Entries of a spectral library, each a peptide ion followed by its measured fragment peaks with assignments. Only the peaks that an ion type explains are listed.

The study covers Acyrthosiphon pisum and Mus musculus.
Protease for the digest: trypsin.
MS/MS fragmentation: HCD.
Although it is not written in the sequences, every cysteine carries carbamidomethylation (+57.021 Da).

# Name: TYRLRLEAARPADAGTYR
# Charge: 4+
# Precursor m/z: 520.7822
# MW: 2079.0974
mz	rel. int.	annotation
112.087	0.23	imm(R-NH3)
136.076	1.00	imm(Y)
158.092	0.24	y1-NH3
175.119	0.56	y1
237.123	0.62	a2
321.156	0.13	y2-NH3
345.706	0.16	b5++
410.907	0.16	b10+++
466.769	0.18	b7++
496.251	0.35	y4
505.279	0.76	b13+++
516.526	0.17	precursor-NH3++++
516.776	0.14	precursor-NH3++++ isotope
537.806	0.15	b9++
547.966	0.18	b15+++
553.969	0.32	y15+++
567.287	0.95	y5
574.794	0.48	y11++
581.648	0.24	b16+++
607.343	0.72	b10-NH3++
639.316	0.31	y12++
673.378	0.13	b5-NH3
682.315	0.41	y6
695.856	0.31	y13++
748.901	0.38	b13-NH3++
753.352	0.19	y7
812.932	0.13	b15-NH3++
850.403	0.45	y8
Conf.: firm

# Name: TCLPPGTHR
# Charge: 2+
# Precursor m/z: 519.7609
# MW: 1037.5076
mz	rel. int.	annotation
110.071	0.13	imm(H)
158.092	0.05	y1-NH3
175.119	0.26	y1
234.091	0.10	a2
262.086	0.40	b2
284.154	0.10	y5++
312.178	0.03	y2
332.680	0.19	y6++
470.247	0.06	y4
490.241	0.04	int. PPGTH
550.272	0.04	y5-NH3
567.299	0.40	y5
646.341	0.09	y6-H2O
647.325	0.12	y6-NH3
664.352	1.00	y6
777.436	0.25	y7
Conf.: firm

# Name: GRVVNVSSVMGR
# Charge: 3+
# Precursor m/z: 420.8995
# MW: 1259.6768
mz	rel. int.	annotation
112.087	0.10	imm(R-NH3)
158.092	0.24	y1-NH3
175.119	0.48	y1
197.103	0.12	b2-NH3
214.130	0.09	b2
215.114	0.17	y2-NH3
232.140	0.21	y2
313.199	0.08	b3
346.155	0.15	y3-NH3
363.181	0.44	y3
384.272	0.07	a4
412.266	0.15	b4
462.249	0.19	y4
498.315	0.15	a5
526.309	1.00	b5
549.281	0.62	y5
597.383	0.37	a6
625.378	0.19	b6
636.313	0.44	y6
Conf.: firm

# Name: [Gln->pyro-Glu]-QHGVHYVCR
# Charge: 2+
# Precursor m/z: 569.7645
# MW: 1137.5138
mz	rel. int.	annotation
110.071	0.70	imm(H)
112.087	0.11	imm(R-NH3)
133.043	0.08	imm(C(cam))
136.076	0.07	imm(Y)
158.092	0.07	y1-NH3
175.119	0.39	y1
195.088	0.04	int. HG
221.103	0.39	a2
249.098	0.53	b2
273.134	0.09	int. HY-CO
278.125	0.06	a3
294.157	0.06	int. HGV
301.129	0.11	int. HY
306.120	0.80	b3
318.123	0.15	y2-NH3
335.149	0.12	y2
367.674	0.27	y5++
377.193	0.49	a4
400.198	0.07	int. VHY
405.188	0.23	b4
434.218	0.26	y3
445.719	0.05	y7++
514.251	0.15	y8++
542.247	0.26	b5
560.759	0.12	precursor-H2O++
580.254	0.04	y4-NH3
597.281	0.80	y4
677.314	0.08	a6
705.309	0.09	b6
717.315	0.12	y5-NH3
734.340	1.00	y5
804.379	0.05	b7
833.409	0.12	y6
890.430	0.41	y7
Conf.: firm

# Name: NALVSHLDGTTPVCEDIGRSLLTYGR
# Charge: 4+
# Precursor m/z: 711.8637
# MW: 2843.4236
mz	rel. int.	annotation
110.071	0.39	imm(H)
133.043	0.06	imm(C(cam))
136.076	0.10	imm(Y)
158.092	0.42	a2
175.119	0.16	y1
186.087	0.22	b2
299.171	0.16	b3
324.167	0.07	int. VSH
338.183	0.06	int. SHL
405.108	0.05	int. CED
496.252	0.08	y4
568.333	0.37	y10++
579.298	0.06	y15+++
579.633	0.09	y15+++ isotope
601.229	0.05	int. PVCED
609.337	0.05	y5
625.847	0.11	y11++
626.348	0.12	y11++ isotope
690.368	0.10	y12++
690.870	0.13	y12++ isotope
735.416	0.05	b7
770.382	0.46	y13++
770.884	0.73	y13++ isotope
809.452	0.08	y7
819.917	0.20	y14++
820.418	0.34	y14++ isotope
859.937	0.06	y15-NH3++
868.444	0.50	y15++
868.945	1.00	y15++ isotope
990.501	0.09	b10-H2O
991.505	0.09	b10-H2O isotope
998.002	0.10	y18++
998.504	0.23	y18++ isotope
1005.550	0.08	y9-NH3
1055.517	0.07	y19++
1091.550	0.05	b11-H2O
Conf.: firm